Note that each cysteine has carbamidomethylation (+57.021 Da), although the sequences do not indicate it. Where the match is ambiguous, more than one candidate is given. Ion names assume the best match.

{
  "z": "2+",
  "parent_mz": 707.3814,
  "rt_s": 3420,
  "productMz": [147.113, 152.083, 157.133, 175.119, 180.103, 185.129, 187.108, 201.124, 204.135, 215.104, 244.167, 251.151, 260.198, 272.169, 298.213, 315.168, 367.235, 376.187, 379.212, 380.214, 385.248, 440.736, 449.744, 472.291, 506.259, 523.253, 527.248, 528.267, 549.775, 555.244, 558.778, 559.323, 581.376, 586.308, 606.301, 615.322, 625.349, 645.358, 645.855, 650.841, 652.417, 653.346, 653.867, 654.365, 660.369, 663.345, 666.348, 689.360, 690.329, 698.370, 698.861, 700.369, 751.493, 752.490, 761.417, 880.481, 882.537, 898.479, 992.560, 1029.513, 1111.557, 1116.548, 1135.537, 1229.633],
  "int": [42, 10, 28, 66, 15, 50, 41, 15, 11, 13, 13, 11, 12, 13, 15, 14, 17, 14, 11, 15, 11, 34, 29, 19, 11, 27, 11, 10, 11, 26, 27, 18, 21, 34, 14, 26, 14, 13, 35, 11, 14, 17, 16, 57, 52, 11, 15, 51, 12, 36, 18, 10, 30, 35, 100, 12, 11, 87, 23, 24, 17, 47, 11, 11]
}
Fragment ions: y1 175.12, y4 472.29, y5 559.32, y6 660.37, y7 761.42, y8 898.48, y8^2 449.74, y9 1029.51, y10 1116.55, y10^2 558.78, y11 1229.63, y11^2 615.32, y12^2 650.84, b2 185.13, b3 298.21, b4 385.25, b6 653.35, y8-H2O^2 440.74, y9-H2O^2 506.26, y10-H2O^2 549.78, b4-H2O 367.24, a2 157.13, a6 625.35, precursor-H2O^2 698.37, internal-LS 201.12
Peptide: LALSMHTTSPTVR, almost certain
Theoretical neutral mass: 1412.7446 Da
Bonds covered: 10 of 12
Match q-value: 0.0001
Species: Bombyx mori
Stretches of unproven order: P10-V12

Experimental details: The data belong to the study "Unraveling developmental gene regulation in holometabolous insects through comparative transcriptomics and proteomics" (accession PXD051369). Material from Bombyx mori was analysed. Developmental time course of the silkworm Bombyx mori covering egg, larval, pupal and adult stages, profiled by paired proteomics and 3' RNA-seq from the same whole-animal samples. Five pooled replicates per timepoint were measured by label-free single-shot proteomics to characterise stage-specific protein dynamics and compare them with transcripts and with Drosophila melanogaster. Digest: trypsin. Fragment spectra were generated by HCD and measured on Orbitrap Exploris 480.